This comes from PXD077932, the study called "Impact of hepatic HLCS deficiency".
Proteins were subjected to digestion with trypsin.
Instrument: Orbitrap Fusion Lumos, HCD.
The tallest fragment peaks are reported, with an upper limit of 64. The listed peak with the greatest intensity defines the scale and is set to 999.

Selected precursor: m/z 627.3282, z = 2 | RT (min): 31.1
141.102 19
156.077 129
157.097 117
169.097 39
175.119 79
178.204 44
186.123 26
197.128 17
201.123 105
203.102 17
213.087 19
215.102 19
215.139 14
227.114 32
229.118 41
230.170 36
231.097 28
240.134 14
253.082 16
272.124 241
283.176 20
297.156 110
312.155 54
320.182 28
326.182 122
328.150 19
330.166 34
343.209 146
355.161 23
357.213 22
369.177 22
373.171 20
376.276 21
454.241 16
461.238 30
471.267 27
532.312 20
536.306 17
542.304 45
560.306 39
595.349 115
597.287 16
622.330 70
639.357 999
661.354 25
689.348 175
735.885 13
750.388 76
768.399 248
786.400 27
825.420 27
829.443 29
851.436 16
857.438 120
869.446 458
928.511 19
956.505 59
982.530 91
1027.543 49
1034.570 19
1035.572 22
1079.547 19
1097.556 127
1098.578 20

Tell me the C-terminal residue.
The residue is arginine (R).

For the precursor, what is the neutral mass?
(m/z − 1.00728) × 2 = 1252.642 Da.

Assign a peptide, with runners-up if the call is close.
* GVDLTEPAQPAR, 99%

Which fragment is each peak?
175.12 y1, 343.21 y3, 471.27 y4, 542.30 y5, 639.36 y6, 320.18 y6++, 768.40 y7, 869.45 y8, 982.53 y9, 1097.56 y10, 157.10 b2, 272.12 b3, 326.18 y3-NH3, 454.24 y4-NH3, 622.33 y6-NH3, 750.39 y7-H2O, 851.44 y8-H2O, 597.29 b6-H2O, 141.10 int PA-CO, 169.10 int PA, 197.13 int LT-H2O, 201.12 int DL-CO, 203.10 int TE-CO, 213.09 int TE-H2O, 215.10 int VD, 215.14 int LT, 229.12 int DL, 231.10 int TE, 297.16 int PAQ, 312.16 int DLT-H2O, 328.15 int TEP, 330.17 int DLT

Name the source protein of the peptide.
Ras-related protein Rab-5A (Rab5a, Q9CQD1), residues 198 to 209.